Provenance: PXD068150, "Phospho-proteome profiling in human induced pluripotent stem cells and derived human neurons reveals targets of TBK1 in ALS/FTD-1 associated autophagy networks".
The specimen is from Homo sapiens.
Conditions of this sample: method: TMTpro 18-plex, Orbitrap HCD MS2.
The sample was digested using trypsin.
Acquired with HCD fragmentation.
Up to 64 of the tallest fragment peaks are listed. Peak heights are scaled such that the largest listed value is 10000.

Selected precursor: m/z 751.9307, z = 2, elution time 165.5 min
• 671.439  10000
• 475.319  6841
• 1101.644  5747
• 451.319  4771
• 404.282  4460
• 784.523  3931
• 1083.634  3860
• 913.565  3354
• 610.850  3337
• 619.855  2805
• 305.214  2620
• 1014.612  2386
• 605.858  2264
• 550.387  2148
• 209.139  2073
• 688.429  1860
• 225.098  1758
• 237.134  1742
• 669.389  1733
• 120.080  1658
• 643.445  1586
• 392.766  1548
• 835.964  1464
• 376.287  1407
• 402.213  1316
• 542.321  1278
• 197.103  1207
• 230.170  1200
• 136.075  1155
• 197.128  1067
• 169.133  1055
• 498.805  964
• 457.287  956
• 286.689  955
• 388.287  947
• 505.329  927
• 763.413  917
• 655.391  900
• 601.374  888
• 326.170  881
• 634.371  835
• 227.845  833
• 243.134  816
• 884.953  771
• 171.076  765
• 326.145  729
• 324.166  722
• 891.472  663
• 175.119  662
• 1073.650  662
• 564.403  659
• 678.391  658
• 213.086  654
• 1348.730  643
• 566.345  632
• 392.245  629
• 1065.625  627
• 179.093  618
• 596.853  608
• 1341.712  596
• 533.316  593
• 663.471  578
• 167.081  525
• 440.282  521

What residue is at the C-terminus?
The residue is phenylalanine (F).

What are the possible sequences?
(+304.21)-VAPVLETSHVF
How sure: 0.99
Alternative assignments: none in contention

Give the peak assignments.
  120.080 imm(F)
  169.133 int(PV-CO)
  197.103 int(SH-CO)
  197.128 int(PV)
  209.139 int(HV-CO)
  225.098 int(SH)
  237.134 int(HV)
  243.134 int(LE)
  305.214 intact tag
  324.166 int(SHV)
  326.145 int(TSH)
  376.287 a1
  402.213 y3
  404.282 b1
  475.319 b2
  610.850 b9-H2O^2+
  619.855 b9^2+
  643.445 a4
  669.389 b10^2+
  671.439 b4
  784.523 b5
  913.565 b6
  1014.612 b7
  1073.650 a8
  1083.634 b8-H2O
  1101.644 b8

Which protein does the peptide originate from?
Elongator complex protein 2 (ELP2, Q6IA86), residues 2 to 12.

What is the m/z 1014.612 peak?
mz=1014.612; ion=b7; description=the first 7 residues (VAPVLET), charge 1+

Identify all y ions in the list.
y3.